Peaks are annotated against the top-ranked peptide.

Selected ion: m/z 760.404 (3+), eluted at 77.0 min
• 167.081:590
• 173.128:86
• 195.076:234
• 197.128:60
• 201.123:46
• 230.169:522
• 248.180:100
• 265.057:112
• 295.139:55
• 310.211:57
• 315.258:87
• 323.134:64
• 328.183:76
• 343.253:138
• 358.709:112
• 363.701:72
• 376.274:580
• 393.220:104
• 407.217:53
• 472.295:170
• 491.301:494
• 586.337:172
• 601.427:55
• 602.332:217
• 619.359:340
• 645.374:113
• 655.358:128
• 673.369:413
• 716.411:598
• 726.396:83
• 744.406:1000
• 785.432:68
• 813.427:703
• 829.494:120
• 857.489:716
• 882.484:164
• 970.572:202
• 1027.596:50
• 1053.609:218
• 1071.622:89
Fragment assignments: y1 +K(tmt) = 376.274; y2 +D = 491.301; y3 +Q = 619.359; y4 +P = 716.411; y4++ = 358.709; b1 +(tmt)-L = 343.253; b2 +E = 472.295; b3 +N = 586.337; b4 +S = 673.369; b5 +A = 744.406; b6 +L = 857.489; b7 +L = 970.572; b8 +T = 1071.622; y3-NH3 = 602.332; y5-H3PO4 = 785.432; y5-H3PO4++ = 393.220; y6-H3PO4 = 882.484; b4-H2O = 655.358; b5-H2O = 726.396; b8-H2O = 1053.609; a1 = 315.258; a4 = 645.374; a6 = 829.494; internal TV-CO = 173.128; internal TV = 201.123; internal PS(ph) = 265.057; cleaved tag = 230.169
Plausible peptides:
1. (tmt)-LENSALLTVEPS(ph)PQDK(tmt), probability 99%
PTMs: a TMT 6/10/11-plex tag on the N-terminus, phosphorylation on S12 and a TMT 6/10/11-plex tag on K16
Matched intensity: 77%
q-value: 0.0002
From protein: Tumor necrosis factor receptor superfamily member 21 (TNFRSF21, O75509)
Organism: Homo sapiens
Neutral mass: 2278.190 Da
Order not shown by the fragments: V9-S12

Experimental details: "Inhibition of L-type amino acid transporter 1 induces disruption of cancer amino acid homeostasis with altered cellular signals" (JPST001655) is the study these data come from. Source organism: Homo sapiens. Conditions of this sample: material: biliary tract cancer cells; strain: KKU-213; time: 30 min; extract: Fe(III)-IMAC phosphopeptide enrichment. Peptides were generated by digestion with trypsin. Which instrument? Q Exactive.